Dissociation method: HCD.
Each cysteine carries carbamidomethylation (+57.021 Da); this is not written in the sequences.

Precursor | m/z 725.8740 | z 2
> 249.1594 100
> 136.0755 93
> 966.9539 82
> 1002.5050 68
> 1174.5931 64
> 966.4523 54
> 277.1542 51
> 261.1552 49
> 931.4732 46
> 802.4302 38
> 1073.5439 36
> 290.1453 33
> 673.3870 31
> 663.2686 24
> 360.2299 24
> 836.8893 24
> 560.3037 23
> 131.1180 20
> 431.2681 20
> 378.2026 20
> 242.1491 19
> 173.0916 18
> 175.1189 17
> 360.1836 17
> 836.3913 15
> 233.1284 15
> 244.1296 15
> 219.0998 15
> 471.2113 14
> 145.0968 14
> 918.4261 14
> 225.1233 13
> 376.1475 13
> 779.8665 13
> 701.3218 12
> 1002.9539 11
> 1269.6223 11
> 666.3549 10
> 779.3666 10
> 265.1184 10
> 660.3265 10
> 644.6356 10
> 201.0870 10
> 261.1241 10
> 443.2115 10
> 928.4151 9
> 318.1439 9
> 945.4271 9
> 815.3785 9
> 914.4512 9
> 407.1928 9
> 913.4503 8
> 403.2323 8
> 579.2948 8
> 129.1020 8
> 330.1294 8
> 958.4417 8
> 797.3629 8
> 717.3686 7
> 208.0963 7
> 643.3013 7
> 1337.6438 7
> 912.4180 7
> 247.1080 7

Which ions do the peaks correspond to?
- 129.1020: y1-H2O
- 136.0755: Imm-Y
- 145.0968: int TA-CO
- 173.0916: int TA
- 201.0870: int AE
- 244.1296: y3-NH3
- 247.1080: int YT-H2O
- 249.1594: a2
- 261.1552: y3
- 265.1184: int YT
- 277.1542: b2
- 330.1294: int AEE
- 378.2026: b3
- 407.1928: int YTAA
- 443.2115: int AEEI
- 560.3037: y6
- 660.3265: y13-H2O++
- 673.3870: y7
- 717.3686: parent-NH3++
- 802.4302: y8
- 914.4512: y9-NH3
- 931.4732: y9
- 1002.5050: y10
- 1073.5439: y11
- 1174.5931: y12
- 1337.6438: y13

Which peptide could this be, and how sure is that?
IYTAAEEIEAVGGK (99%)

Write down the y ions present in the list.
y3, y6, y7, y8, y9, y10, y11, y12 and y13.